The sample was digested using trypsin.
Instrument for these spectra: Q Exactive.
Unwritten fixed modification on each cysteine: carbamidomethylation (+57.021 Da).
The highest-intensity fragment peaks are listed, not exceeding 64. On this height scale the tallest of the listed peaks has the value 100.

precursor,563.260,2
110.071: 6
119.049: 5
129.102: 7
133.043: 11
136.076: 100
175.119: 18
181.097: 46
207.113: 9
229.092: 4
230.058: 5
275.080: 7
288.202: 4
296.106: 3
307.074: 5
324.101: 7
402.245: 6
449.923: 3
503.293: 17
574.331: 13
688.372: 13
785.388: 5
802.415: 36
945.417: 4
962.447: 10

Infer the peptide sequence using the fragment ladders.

The precursor at m/z 563.260 with charge 2+ has a neutral mass of 1124.505 Da.

Reading the y ions from the C-terminus, with water plus a proton (19.018) as the start:
y1 175.119: +156.101 = R
y2 288.202: +113.083 = L/I
y3 402.245: +114.043 = N
y4 503.293: +101.048 = T
y5 574.331: +71.038 = A
y6 688.372: +114.041 = N
y7 802.415: +114.043 = N
y8 962.447: +160.032 = C(+57.02)
Step from the last y ion to MH+: 163.07 = Y

matched_peptide = YCNNATNLR; calculated_mass = 1124.503 Da. The steps do not tell L from I, so the letters chosen there are not shown by the ladders.

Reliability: 0.99
Fragment assignments: 136.08 imm Y | 802.42 y7 | 175.12 y1 | 503.29 y4 | 574.33 y5 | 688.37 y6 | 133.04 imm C(cam) | 962.45 y8 | 324.10 b2 | 275.08 internal CN | 402.25 y3 | 785.39 y7-NH3 | 945.42 y8-NH3 | 229.09 internal NN | 288.20 y2 | 296.11 a2